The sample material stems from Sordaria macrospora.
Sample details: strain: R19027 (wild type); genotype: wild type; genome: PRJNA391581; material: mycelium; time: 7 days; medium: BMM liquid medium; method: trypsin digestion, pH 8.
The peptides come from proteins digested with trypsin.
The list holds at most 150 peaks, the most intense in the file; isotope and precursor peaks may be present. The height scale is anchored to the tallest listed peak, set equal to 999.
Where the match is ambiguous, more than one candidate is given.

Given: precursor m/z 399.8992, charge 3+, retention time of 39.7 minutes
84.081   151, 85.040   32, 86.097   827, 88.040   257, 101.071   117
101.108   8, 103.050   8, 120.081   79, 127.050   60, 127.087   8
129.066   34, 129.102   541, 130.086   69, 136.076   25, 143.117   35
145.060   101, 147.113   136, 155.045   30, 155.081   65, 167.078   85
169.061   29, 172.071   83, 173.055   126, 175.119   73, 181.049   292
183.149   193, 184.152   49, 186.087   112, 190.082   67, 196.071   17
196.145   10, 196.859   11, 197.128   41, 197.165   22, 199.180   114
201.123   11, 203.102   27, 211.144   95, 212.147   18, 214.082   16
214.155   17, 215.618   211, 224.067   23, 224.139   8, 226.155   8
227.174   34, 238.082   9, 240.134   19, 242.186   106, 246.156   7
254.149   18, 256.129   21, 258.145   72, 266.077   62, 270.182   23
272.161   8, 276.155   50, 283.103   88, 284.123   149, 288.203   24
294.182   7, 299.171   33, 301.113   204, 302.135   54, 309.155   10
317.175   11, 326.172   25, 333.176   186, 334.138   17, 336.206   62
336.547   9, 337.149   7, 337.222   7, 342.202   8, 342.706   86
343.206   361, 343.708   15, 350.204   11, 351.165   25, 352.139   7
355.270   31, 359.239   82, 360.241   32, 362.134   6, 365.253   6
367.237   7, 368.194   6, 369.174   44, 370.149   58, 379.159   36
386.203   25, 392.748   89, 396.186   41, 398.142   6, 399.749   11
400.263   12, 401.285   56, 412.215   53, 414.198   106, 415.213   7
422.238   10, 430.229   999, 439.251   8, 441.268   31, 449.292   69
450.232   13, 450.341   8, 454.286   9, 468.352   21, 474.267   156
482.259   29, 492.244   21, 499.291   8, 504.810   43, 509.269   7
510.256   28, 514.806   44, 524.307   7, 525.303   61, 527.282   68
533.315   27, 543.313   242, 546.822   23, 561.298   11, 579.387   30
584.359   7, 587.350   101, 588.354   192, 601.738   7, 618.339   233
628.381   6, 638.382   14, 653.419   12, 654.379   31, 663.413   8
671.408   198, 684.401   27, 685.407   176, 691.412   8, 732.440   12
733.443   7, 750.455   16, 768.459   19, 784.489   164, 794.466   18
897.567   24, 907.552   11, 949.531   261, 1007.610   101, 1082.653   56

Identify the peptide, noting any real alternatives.
DGQILKLPGEK (99%)

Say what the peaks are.
147.113 y1, 276.155 y2, 333.176 y3, 430.229 y4, 215.618 y4^2+, 543.313 y5, 272.161 y5^2+, 671.408 y6, 336.206 y6^2+, 784.489 y7, 392.748 y7^2+, 897.567 y8, 449.292 y8^2+, 1082.653 y10, 173.055 b2, 301.113 b3, 414.198 b4, 527.282 b5, 768.459 b7, 129.102 y1-H2O, 130.086 y1-NH3, 258.145 y2-H2O, 412.215 y4-H2O, 525.303 y5-H2O, 654.379 y6-NH3, 504.810 y9-NH3^2+, 533.315 y10-NH3^2+, 155.045 b2-H2O, 283.103 b3-H2O, 396.186 b4-H2O, 509.269 b5-H2O, 510.256 b5-NH3, 750.455 b7-H2O, 88.040 a1, 145.060 a2, 386.203 a4, 127.087 int. PG-CO, 155.081 int. PG, 186.087 int. GQ, 199.180 int. IL-CO, 227.174 int. IL, 242.186 int. LK, 284.123 int. PGE, 299.171 int. GQI, 355.270 int. ILK, 468.352 int. ILKL, 84.081 imm(K-NH3), 86.097 imm(L/I), 101.071 imm(Q), 101.108 imm(K)
Looks chimeric with: LPIDLAR (2+), giving 175.119 y1, 211.144 b2, 246.156 y2, 359.239 y3, 439.251 b4, 474.267 y4, 587.350 y5, 684.401 y6